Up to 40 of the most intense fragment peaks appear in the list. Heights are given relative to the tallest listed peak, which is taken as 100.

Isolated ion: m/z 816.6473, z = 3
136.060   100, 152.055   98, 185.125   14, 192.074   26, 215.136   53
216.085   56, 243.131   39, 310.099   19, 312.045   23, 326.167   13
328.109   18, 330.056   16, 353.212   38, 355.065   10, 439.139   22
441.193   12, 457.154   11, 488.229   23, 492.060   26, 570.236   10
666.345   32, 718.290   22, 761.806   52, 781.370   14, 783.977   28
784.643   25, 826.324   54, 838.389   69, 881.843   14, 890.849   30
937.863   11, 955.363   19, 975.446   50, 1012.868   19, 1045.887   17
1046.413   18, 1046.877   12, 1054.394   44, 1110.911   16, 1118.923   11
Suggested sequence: IET[+79.9663]DEEESC[+57.0215]DNAHGDANQPAR[+10.0083] (0.99)
Mods: phosphorylation on T3, carbamidomethylation on C9 and a heavy SILAC label on R21; Chemical formula: C85[13C]6H141N26[15N]4O45PS; Theoretical neutral mass: 2446.9208 Da; Precursor error: -0.3 ppm; Share of listed intensity explained: 56%; Bond coverage: 13 of 20; Protein: Remodeling and spacing factor 1 (RSF1, Q96T23); Taxon: Homo sapiens; Order not fixed by the main ion series: I1-E2, C9-A12, A16-Q18, P19-A20
Assignments:
838.39 → y8
826.32 → y15++
215.14 → a2
761.81 → y14++
975.45 → y9
1054.39 → y19-H3PO4++
243.13 → b2
353.21 → y3
666.35 → y6
890.85 → y16++
783.98 → prec-H3PO4+++
488.23 → y9++
718.29 → y13++
1012.87 → y18++
955.36 → y17++
781.37 → y7
881.84 → y16-H2O++
185.13 → y1
326.17 → b3-H3PO4
441.19 → b4-H3PO4
1118.92 → y20-H3PO4++
570.24 → b5-H3PO4

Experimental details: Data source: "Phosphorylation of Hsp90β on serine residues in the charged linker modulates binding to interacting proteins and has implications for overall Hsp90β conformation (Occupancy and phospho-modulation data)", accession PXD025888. Origin (species): Homo sapiens. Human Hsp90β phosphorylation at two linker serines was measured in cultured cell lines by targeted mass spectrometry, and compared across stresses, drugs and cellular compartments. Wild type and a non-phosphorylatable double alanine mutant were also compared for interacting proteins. MS/MS acquired on Orbitrap Fusion.